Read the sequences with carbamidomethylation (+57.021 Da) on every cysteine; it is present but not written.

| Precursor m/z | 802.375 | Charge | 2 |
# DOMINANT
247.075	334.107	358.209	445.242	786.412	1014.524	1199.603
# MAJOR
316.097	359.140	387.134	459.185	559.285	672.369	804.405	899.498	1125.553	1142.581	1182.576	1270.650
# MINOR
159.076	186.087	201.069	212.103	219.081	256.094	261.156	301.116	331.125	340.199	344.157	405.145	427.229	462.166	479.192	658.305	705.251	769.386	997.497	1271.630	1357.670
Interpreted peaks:
| m/z | ion |
|---|---|
| 261.156 | y2 +NK |
| 358.209 | y3 +P |
| 445.242 | y4 +S |
| 559.285 | y5 +N |
| 672.369 | y6 +L |
| 786.412 | y7 +N |
| 899.498 | y8 +I |
| 1014.524 | y9 +D |
| 1142.581 | y10 +Q |
| 1199.603 | y11 +G |
| 1270.650 | y12 +A |
| 1357.670 | y13 +S |
| 247.075 | b2 +MD |
| 334.107 | b3 +S |
| 405.145 | b4 +A |
| 462.166 | b5 +G |
| 705.251 | b7 +QD |
| 340.199 | y3-H2O |
| 427.229 | y4-H2O |
| 769.386 | y7-NH3 |
| 997.497 | y9-NH3 |
| 1125.553 | y10-NH3 |
| 1182.576 | y11-NH3 |
| 316.097 | b3-H2O |
| 387.134 | b4-H2O |
| 219.081 | a2 |
| 159.076 | SA internal |
| 186.087 | GQ internal |
| 212.103 | PN internal |
| 301.116 | GQD internal |
| 331.125 | DSAG internal |
| 344.157 | SAGQ internal |
First choice: MDSAGQDINLNSPNK, probability 99%
Chemical formula: C64H106N20O26S
Theoretical neutral mass: 1602.7308 Da
Intensity explained: 90%
Cleavages seen: 12 of 14
From protein: Tumor protein D54 (TPD52L2, O43399)
Position in protein: 1-15
Order taken from the database: M1-D2, N14-K15

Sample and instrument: The sample derives from Homo sapiens. The sample was digested using trypsin. Dissociation method: HCD.